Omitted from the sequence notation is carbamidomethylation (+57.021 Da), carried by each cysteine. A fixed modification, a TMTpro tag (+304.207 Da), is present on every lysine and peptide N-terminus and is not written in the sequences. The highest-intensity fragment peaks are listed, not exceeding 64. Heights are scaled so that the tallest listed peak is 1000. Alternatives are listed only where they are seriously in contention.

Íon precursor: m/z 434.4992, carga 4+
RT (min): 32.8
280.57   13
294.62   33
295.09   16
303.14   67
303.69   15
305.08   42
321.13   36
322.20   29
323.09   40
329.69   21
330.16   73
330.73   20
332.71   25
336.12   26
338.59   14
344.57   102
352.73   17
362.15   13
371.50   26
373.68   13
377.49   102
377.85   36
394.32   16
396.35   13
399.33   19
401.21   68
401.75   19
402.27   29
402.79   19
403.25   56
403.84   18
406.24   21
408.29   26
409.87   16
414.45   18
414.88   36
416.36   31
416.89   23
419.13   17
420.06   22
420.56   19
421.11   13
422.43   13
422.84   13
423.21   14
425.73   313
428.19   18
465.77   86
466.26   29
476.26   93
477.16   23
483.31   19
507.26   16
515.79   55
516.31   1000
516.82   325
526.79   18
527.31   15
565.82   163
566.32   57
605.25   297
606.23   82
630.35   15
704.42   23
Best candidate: GNEVTEHGKR [99%]
Modifications: only the fixed ones; Elemental formula: C61[13C]14H125N19[15N]4O23; Calculated monoisotopic mass: 1733.9670 Da; Mass error: +0.4 ppm; Bond coverage: 4 of 9; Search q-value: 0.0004; Source protein: Probable helicase HelY (KY5_1432c, A0A291Q3V7); Organism: Streptomyces formicae; Observed mass: 1733.968 Da
Identified fragments:
- y6+++, 344.57
- y5++, 465.77
- b2, 476.26
- b2 isotope, 477.16
- y6++, 516.31
- y7++, 565.82
- b3, 605.25
- b3 isotope, 606.23
- b4, 704.42

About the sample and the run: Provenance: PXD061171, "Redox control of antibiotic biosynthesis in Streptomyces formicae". Sample species: Streptomyces formicae. Conditions of this sample: material: whole-cell biomass; medium: SFM agar; time: 5 days growth. Peptides were generated by digestion with trypsin. Spectra from Orbitrap Eclipse, fragmentation method CID. Low-resolution MS/MS; allow 0.5 m/z on fragment masses.